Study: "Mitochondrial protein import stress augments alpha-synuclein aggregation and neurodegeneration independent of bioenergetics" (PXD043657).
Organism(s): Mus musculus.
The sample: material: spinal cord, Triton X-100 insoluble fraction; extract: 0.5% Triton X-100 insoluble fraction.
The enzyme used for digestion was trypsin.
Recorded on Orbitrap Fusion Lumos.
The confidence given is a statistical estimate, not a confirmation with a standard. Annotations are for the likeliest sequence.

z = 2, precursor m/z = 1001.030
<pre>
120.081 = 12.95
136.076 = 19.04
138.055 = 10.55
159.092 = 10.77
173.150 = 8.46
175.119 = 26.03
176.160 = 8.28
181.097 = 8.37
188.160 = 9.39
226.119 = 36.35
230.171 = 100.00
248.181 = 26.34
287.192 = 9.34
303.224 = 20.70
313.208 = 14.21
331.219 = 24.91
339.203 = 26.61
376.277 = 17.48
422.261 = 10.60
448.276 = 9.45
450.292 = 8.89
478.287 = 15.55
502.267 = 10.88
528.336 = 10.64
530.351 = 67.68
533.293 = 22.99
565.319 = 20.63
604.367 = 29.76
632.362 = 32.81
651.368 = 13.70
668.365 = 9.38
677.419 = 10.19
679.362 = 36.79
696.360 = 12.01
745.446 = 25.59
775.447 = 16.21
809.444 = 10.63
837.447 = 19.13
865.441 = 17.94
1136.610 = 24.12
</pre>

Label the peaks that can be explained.
120.081 [imm(F)] | 136.076 [imm(Y)] | 159.092 [imm(W)] | 175.119 [y1] | 230.171 [tag ion] | 303.224 [a1] | 331.219 [b1] | 339.203 [internal PQL] | 450.292 [a2] | 478.287 [b2] | 502.267 [internal YPQL] | 565.319 [b3] | 651.368 [a4] | 679.362 [b4] | 775.447 [y6] | 837.447 [a5] | 865.441 [b5] | 1136.610 [y9]

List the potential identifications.
[+229.1629]-TFSNWPTYPQLYVR
Match confidence: confident, 99%

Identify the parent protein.
Glutaredoxin-3 (Glrx3, Q9CQM9), residues 297 to 310.

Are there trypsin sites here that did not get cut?
No site was missed.